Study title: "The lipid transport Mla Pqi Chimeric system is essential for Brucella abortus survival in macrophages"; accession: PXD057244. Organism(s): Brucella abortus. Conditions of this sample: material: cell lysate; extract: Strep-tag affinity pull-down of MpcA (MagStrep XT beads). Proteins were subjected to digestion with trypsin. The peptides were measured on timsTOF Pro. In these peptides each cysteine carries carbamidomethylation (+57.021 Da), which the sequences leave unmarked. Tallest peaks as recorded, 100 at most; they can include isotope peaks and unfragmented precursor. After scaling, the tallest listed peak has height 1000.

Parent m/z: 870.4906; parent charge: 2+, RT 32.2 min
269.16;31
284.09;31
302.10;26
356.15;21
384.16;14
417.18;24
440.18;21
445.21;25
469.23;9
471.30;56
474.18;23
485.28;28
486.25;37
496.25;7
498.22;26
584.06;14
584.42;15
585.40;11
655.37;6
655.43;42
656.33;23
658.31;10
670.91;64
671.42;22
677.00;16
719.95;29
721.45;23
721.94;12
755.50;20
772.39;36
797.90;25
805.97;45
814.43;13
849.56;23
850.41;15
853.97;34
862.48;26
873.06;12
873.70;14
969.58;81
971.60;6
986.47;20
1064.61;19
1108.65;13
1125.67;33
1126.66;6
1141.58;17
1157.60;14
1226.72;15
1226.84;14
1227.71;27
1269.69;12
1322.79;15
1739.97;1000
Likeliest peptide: EGDVLTGVNTVAIRPAK
Assignment confidence: very high, 99%
Competing matches: none found
Modified residues: none
Elemental formula: C75H130N22O25
Theoretical neutral mass: 1738.9577 Da
Bond coverage: 8 of 16
Protein: Uncharacterized protein BruAb1_0363 (BruAb1_0363, Q57F22)
Residues the ladder does not order: G2-D3, V4-L5, G7-V8, N9-T10, A12-I13, R14-K17
Ions assigned: 471.30 y4; 655.43 y6; 969.58 y9; 1125.67 y11; 1226.72 y12; 719.95 y14^2; 805.97 y16^2; 302.10 b3; 986.47 b10; 1269.69 b13; 1108.65 y11-NH3; 1322.79 y13-NH3; 284.09 b3-H2O; 496.25 b5-H2O; 1739.97 precursor